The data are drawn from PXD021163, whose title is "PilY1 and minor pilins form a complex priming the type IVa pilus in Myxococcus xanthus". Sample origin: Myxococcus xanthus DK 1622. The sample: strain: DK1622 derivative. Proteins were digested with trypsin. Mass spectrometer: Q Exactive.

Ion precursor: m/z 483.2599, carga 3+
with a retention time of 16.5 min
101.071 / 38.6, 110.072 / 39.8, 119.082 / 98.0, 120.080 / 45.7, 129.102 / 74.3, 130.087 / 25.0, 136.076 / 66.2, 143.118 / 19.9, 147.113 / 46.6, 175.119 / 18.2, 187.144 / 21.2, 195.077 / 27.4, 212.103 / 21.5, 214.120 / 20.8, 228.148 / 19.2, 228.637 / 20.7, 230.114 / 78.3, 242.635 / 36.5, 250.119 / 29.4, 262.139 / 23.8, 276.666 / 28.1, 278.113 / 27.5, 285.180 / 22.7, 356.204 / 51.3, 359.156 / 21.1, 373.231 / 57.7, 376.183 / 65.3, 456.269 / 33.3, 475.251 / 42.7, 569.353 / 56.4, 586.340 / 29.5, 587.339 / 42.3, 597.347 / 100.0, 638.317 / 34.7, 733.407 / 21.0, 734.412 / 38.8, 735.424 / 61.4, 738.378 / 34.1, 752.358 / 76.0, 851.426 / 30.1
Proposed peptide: RAQQIVNYVNDK - very strong, 99%
Calculated mass: 1446.7579 Da
Mass error: -0.0 ppm
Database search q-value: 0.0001
Order taken from the database: R1-A2
Explained peaks:
101.071  imm(Q)
129.102  y1-H2O
130.087  y1-NH3
136.076  imm(Y)
147.113  y1
228.148  b2
242.635  b4(2+)
262.139  y2
356.204  b3
359.156  y3-NH3
376.183  y3
475.251  y4
569.353  a5
597.347  b5
638.317  y5
752.358  y6
851.426  y7